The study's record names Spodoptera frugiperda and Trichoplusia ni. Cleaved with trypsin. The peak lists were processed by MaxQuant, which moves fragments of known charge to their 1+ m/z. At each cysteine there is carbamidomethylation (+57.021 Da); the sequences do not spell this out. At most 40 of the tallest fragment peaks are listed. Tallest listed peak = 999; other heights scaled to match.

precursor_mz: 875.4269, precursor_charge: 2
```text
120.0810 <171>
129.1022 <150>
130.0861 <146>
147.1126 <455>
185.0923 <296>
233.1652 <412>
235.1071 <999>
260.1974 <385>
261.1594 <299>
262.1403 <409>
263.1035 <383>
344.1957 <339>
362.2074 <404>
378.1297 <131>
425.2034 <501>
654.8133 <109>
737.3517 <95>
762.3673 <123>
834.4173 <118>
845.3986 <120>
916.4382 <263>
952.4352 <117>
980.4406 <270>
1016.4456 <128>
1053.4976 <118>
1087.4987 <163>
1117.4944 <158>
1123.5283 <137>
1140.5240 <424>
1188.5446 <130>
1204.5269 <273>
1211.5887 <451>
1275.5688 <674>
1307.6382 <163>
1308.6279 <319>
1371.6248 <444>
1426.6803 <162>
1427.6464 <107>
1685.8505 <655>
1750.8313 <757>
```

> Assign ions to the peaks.
mz,ion
120.08,immonium F
129.10,y1-H2O
130.09,y1-NH3
147.11,y1
233.17,a2
260.20,y2
261.16,b2
344.20,b3-H2O
362.21,b3
762.37,y7
845.40,y8-CH4SO
916.44,y9-CH4SO
980.44,y9
1053.50,y10-CH4SO
1117.49,y10
1140.52,y11-CH4SO
1204.53,y11
1275.57,y12
1371.62,y13-NH3

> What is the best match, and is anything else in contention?
#1 LFTIASHAM(+15.99)SNEGDLK (near certain, 99%)

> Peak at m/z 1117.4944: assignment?
m/z 1117.4944 represents y10, namely the last 10 residues (HAMSNEGDLK), charge 1+.

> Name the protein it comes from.
Heat shock 70 kDa protein 14 (SFRICE019243.2, A0A2H1WS87, Spodoptera frugiperda), residues 123 to 138; the same sequence is also encoded elsewhere (other genes: 1).

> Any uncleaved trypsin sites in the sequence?
None were missed.